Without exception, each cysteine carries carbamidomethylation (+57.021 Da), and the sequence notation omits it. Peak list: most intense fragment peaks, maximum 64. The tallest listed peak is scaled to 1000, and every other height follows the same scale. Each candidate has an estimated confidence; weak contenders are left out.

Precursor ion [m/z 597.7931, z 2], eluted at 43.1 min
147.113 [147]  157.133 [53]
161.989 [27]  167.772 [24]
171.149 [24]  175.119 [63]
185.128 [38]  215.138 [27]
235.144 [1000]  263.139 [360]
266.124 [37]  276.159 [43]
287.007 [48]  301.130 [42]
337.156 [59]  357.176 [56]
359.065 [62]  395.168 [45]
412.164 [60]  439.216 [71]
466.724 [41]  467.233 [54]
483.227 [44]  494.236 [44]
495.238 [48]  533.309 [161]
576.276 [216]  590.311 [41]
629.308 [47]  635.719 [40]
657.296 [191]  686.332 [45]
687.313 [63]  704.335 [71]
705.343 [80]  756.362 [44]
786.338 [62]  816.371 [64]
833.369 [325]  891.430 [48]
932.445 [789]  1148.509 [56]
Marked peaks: {"147.11": "y(1)", "235.14": "a(2)", "263.14": "b(2)", "266.12": "int(QH)", "276.16": "y(2)", "301.13": "int(HY)", "357.18": "int(VEQ)", "395.17": "int(EQH)", "439.22": "y(3)", "466.72": "y(7)^2", "494.24": "int(VEQH)", "576.28": "y(4)", "686.33": "y(5)-18", "687.31": "y(5)-17", "704.34": "y(5)", "756.36": "b(6)", "833.37": "y(6)", "932.45": "y(7)"}
Top hit: YVVEQHYEK
Reliability: secure, 99%
Competing matches: none found
Modifications: none
Molecular formula: C55H79N13O17
Measured neutral mass: 1193.572 Da

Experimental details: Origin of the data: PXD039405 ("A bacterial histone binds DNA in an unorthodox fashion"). Digestion was done with trypsin. Fragmentation was done with HCD.